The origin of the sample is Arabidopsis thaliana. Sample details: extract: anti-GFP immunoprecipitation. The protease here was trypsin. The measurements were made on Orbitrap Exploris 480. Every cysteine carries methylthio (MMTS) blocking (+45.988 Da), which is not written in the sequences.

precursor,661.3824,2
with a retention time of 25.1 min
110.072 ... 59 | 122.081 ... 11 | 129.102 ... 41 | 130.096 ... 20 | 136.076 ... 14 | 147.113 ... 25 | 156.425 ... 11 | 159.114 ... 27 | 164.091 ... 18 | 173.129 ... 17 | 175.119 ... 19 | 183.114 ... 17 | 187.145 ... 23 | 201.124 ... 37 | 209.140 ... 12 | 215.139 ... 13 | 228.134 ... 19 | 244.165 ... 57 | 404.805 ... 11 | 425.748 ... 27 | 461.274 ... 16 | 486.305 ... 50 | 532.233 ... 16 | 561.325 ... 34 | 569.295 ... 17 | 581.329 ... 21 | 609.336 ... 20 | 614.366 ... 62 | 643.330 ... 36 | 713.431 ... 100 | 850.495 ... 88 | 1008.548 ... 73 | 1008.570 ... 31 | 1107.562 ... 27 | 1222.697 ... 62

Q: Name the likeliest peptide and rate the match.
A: VTLSAHVQPITR
Match probability: 99%

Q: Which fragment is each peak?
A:
y1 +R	175.119
y4 +PIT	486.305
y5 +Q	614.366
y6 +V	713.431
y7 +H	850.495
y7++	425.748
y8++ +A	461.274
y9 +S	1008.548
y10++ +L	561.325
y11 +T	1222.697
b2 +VT	201.124
b6	609.336
b2-H2O	183.114
a2	173.129
int(TL-CO)	187.145
int(TL)	215.139
int(VQ)	228.134
imm. H	110.072

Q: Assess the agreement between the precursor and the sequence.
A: The calculated m/z equals 661.3830; accordingly, the error equals -0.9 ppm.

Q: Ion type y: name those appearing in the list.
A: y1, y4, y5, y6, y7, y8, y9, y10 and y11.

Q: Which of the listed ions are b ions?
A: b2 and b6.

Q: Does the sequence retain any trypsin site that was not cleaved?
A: The peptide contains none.